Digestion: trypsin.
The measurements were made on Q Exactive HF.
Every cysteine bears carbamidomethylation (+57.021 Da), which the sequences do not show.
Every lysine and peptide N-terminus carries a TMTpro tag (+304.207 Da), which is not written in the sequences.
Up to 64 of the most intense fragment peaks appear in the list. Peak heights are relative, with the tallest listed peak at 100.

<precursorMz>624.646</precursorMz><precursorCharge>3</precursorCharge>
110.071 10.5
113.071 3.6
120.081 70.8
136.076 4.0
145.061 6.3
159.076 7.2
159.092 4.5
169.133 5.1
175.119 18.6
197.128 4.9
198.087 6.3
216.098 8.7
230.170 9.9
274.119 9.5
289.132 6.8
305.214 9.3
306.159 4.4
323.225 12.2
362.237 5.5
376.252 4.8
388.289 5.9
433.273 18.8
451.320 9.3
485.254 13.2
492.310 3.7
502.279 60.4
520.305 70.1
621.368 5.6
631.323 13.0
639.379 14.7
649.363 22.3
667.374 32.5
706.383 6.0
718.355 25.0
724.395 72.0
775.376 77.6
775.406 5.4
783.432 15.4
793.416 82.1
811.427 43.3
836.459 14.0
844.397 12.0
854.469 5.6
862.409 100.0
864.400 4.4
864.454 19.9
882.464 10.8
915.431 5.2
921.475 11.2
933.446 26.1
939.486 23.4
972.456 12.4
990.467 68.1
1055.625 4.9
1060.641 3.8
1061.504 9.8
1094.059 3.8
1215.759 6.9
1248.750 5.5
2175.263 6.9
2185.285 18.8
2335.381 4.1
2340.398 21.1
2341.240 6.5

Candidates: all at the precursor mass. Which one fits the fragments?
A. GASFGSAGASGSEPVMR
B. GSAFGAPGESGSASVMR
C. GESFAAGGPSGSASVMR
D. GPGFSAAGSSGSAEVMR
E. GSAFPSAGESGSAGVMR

Selected: A, GASFGSAGASGSEPVMR. Match counts for b and y ions: 18 for A, 6 for B, 3 for C, 3 for D and 5 for E.

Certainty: 99%
Assigned peaks:
175.119  y1
306.159  y2
502.279  y4
631.323  y5
718.355  y6
775.376  y7
862.409  y8
933.446  y9
990.467  y10
1061.504  y11
362.237  b1
433.273  b2
520.305  b3
667.374  b4
724.395  b5
811.427  b6
882.464  b7
939.486  b8
289.132  y2-NH3
485.254  y4-NH3
844.397  y8-H2O
915.431  y9-H2O
972.456  y10-H2O
649.363  b4-H2O
706.383  b5-H2O
793.416  b6-H2O
864.454  b7-H2O
921.475  b8-H2O
492.310  a3
639.379  a4
783.432  a6
854.469  a7
145.061  int. GS
159.076  int. AS
169.133  int. PV-CO
197.128  int. PV
198.087  int. GSA-H2O
216.098  int. GSA
120.081  Imm-F
305.214  cleaved tag